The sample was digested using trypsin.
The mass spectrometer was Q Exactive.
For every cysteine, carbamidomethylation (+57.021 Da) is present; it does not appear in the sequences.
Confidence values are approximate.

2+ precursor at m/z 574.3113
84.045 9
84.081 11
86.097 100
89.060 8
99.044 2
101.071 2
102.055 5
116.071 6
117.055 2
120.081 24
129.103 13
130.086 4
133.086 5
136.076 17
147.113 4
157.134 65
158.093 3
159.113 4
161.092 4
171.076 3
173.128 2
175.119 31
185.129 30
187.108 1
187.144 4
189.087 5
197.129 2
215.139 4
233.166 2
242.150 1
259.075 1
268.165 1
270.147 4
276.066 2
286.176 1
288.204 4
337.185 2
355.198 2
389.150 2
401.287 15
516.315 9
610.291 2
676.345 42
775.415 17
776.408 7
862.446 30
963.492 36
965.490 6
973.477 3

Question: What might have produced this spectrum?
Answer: ALTSVCDIIR (secure, 99%)

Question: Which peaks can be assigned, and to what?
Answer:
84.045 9 unassigned
84.081 11 unassigned
86.097 100 imm L/I
89.060 8 unassigned
99.044 2 unassigned
101.071 2 unassigned
102.055 5 unassigned
116.071 6 unassigned
117.055 2 unassigned
120.081 24 unassigned
129.103 13 unassigned
130.086 4 unassigned
133.086 5 unassigned
136.076 17 unassigned
147.113 4 unassigned
157.134 65 a2
158.093 3 y1-NH3
159.113 4 SV-CO internal
161.092 4 TS-CO internal
171.076 3 TS-H2O internal
173.128 2 unassigned
175.119 31 y1
185.129 30 b2
187.108 1 SV internal
187.144 4 LT-CO internal
189.087 5 TS internal
197.129 2 LT-H2O internal
215.139 4 LT internal
233.166 2 unassigned
242.150 1 unassigned
259.075 1 unassigned
268.165 1 b3-H2O
270.147 4 unassigned
276.066 2 CD internal
286.176 1 b3
288.204 4 y2
337.185 2 unassigned
355.198 2 b4-H2O
389.150 2 CDI internal
401.287 15 y3
516.315 9 y4
610.291 2 unassigned
676.345 42 y5
775.415 17 y6
776.408 7 unassigned
862.446 30 y7
963.492 36 y8
965.490 6 unassigned
973.477 3 unassigned

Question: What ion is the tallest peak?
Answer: The ion at m/z 86.097 is imm L/I, corresponding to the immonium ion of leucine or isoleucine.

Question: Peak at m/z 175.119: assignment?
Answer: The ion y1 gives the peak at m/z 175.119; it corresponds to the last residue (R), charge 1+.

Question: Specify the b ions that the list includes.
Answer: b2 and b3.

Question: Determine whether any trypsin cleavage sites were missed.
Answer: No missed cleavages.